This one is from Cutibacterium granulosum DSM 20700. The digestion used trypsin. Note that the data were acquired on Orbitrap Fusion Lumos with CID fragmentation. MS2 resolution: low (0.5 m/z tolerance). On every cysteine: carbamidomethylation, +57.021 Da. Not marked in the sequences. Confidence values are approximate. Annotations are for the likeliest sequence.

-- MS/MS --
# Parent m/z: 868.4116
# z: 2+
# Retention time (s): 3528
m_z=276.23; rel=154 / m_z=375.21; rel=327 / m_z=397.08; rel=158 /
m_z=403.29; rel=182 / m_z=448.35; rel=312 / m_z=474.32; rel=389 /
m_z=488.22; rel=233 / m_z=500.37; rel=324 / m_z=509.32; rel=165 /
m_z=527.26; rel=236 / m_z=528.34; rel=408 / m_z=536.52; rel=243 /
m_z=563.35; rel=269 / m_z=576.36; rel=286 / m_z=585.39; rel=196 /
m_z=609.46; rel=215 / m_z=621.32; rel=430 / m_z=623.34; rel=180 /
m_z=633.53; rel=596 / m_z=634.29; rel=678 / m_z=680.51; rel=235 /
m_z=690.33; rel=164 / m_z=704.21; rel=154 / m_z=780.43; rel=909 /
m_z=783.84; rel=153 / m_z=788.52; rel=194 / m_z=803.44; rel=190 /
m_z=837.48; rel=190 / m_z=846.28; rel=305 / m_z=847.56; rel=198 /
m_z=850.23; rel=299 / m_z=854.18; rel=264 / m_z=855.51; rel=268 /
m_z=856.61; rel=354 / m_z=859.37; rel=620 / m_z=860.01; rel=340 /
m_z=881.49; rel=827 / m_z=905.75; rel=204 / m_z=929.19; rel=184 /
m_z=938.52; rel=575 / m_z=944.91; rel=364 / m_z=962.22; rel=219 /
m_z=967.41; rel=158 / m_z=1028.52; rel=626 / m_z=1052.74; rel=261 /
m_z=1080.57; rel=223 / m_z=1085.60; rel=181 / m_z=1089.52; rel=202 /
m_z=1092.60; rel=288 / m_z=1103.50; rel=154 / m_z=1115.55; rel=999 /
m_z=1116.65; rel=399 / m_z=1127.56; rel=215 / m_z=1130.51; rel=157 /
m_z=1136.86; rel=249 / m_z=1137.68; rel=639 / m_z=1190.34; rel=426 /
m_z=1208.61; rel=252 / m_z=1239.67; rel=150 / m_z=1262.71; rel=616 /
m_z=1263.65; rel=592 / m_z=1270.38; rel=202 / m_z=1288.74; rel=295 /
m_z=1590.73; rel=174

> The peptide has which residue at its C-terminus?
Lysine, written K.

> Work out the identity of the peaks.
* 276.23 = y2 +EK
* 448.35 = y4 +TA
* 576.36 = y5 +Q
* 633.53 = y6 +G
* 780.43 = y7 +F
* 881.49 = y8 +T
* 1028.52 = y9 +F
* 1115.55 = y10 +S
* 1262.71 = y11 +F
* 403.29 = b4
* 474.32 = b5 +A
* 621.32 = b6 +F
* 855.51 = b8 +SF
* 1103.50 = b10 +TF
* 1288.74 = b12 +GQ
* 690.33 = b7-H2O
* 837.48 = b8-H2O
* 938.52 = b9-H2O
* 1085.60 = b10-H2O
* 859.37 = p-H2O++
* 1116.65 = y10 isotope
* 1263.65 = y11 isotope

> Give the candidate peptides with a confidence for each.
VSDTAFSFTFGQTAEK (99%)

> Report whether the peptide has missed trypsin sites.
No, none.

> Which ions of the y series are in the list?
y2, y4, y5, y6, y7, y8, y9, y10 and y11.

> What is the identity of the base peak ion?
The peak at m/z 1115.55 belongs to y10, i.e. the last 10 residues (SFTFGQTAEK), charge 1+.